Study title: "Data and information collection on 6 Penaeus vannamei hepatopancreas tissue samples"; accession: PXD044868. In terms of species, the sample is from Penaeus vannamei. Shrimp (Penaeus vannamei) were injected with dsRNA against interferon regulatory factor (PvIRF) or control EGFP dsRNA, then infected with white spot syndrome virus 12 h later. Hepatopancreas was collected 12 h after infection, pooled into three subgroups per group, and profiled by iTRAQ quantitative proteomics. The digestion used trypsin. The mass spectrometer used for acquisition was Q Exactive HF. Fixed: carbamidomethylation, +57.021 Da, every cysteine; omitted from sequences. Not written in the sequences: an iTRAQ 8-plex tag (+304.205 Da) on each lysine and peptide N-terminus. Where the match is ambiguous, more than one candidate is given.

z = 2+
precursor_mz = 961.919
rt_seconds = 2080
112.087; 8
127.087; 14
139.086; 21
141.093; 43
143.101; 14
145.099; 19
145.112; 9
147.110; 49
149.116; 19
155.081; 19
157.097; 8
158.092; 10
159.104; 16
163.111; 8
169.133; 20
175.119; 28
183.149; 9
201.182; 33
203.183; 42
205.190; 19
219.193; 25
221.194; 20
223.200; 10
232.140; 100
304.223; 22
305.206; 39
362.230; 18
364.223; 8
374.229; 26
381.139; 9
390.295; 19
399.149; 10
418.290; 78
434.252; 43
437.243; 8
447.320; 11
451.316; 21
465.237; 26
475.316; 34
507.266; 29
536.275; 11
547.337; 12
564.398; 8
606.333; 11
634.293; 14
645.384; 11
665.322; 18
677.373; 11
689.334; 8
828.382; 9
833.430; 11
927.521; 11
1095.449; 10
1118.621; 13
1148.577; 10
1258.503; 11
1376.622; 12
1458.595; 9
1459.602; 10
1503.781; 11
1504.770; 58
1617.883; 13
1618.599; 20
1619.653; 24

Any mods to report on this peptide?
None to report.

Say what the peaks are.
y1 +R = 175.119 | y2 +G = 232.140 | y5 +WTD = 634.293 | y9 = 1095.449 | y10 +Y = 1258.503 | y12 +AE = 1458.595 | b1 +C = 465.237 | b2 +A = 536.275 | b3 +E = 665.322 | b4 +Y = 828.382 | y1-NH3 = 158.092 | a1 = 437.243 | immonium R-NH3 = 112.087 | y12 13C = 1459.602

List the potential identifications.
CAEYTACEWTDGR, high

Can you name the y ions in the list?
y1, y2, y5, y9, y10 and y12.